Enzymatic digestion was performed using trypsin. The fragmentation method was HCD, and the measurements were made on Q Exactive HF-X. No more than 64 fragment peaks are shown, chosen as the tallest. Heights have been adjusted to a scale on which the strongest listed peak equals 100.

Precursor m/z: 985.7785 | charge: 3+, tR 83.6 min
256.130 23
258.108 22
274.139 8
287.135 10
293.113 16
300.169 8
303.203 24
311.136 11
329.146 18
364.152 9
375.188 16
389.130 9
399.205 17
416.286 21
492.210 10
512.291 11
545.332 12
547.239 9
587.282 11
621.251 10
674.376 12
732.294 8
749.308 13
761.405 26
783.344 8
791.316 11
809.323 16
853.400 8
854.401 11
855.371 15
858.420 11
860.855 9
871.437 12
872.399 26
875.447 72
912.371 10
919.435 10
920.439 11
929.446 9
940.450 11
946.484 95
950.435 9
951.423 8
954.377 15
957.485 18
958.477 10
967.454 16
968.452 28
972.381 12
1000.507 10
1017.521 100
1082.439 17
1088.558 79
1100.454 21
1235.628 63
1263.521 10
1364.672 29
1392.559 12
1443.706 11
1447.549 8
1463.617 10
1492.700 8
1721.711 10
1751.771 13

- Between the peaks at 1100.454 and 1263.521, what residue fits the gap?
  That is a gap of 163.067, so it matches tyrosine (Y) (residue mass 163.063).

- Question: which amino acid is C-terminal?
  Lysine [K].

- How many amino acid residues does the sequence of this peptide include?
  28 residues long.

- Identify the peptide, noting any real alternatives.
  1. SSVTGDDFYGAYEAQEFAAANSEELGVK (0.99)

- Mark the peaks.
  256.130 (b3-H2O), 258.108 (int QE), 274.139 (b3), 293.113 (int YE), 303.203 (y3), 311.136 (int EAQ-H2O), 329.146 (int EAQ), 364.152 (int AYE), 375.188 (b4), 389.130 (int TGDD), 416.286 (y4), 492.210 (int YEAQ), 545.332 (y5), 547.239 (b6), 674.376 (y6), 761.405 (y7), 791.316 (b8-H2O), 809.323 (b8), 858.420 (y8-NH3), 875.447 (y8), 919.435 (y17-H2O 2+), 946.484 (y9), 954.377 (b9-H2O), 1000.507 (y10-NH3), 1017.521 (y10), 1082.439 (b11-H2O), 1088.558 (y11), 1100.454 (b11), 1235.628 (y12), 1263.521 (b12), 1364.672 (y13), 1392.559 (b13)

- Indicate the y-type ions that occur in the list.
  y3, y4, y5, y6, y7, y8, y9, y10, y11, y12 and y13.

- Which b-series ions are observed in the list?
  b3, b4, b6, b8, b11, b12 and b13.

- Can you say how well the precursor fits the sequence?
  The deviation from the calculated m/z of 985.7771 is +1.4 ppm.